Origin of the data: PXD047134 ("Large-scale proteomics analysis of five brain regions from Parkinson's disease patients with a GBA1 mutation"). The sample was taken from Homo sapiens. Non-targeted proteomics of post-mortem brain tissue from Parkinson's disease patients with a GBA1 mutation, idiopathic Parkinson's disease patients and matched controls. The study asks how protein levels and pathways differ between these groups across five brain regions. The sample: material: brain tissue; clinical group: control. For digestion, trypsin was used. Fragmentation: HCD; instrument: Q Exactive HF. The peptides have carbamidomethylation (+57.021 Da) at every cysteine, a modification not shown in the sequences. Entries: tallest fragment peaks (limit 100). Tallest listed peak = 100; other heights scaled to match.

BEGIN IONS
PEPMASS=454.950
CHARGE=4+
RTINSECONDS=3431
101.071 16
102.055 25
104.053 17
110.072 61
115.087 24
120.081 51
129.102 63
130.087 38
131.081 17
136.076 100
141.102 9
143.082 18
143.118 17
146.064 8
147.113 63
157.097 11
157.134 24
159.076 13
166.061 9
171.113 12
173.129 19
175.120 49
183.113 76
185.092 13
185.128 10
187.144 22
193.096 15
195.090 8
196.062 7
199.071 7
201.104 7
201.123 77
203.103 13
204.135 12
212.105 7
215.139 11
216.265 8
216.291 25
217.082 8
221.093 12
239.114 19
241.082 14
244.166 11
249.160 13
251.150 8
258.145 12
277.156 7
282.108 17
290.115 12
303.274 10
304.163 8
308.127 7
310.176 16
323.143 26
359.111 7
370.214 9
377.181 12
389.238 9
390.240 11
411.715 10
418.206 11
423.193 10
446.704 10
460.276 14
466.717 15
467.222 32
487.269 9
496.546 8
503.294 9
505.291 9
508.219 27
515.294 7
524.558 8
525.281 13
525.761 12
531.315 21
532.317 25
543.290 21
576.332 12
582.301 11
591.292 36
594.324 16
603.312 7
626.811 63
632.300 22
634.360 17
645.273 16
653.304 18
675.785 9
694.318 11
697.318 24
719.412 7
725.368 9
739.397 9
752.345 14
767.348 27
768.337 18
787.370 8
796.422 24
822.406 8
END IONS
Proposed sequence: DLTHSDSESSLHMSDR - 99%
PTMs: none
Chemical formula: C71H113N23O31S
Calculated mass: 1815.7694 Da
Matched intensity: 20%
Cleavages seen: 8 of 15
Protein: Stromal interaction molecule 1 (STIM1, Q13586)
Species: Homo sapiens
Assignments: 102.055 -> immonium E | 104.053 -> immonium M | 110.072 -> immonium H | 175.120 -> y1 | 201.123 -> a2 | 323.143 -> y5²⁺ | 377.181 -> y3 | 423.193 -> y7²⁺ | 466.717 -> y8²⁺ | 467.222 -> b4 | 496.546 -> y13³⁺ | 508.219 -> y4 | 645.273 -> y5 | 675.785 -> y12²⁺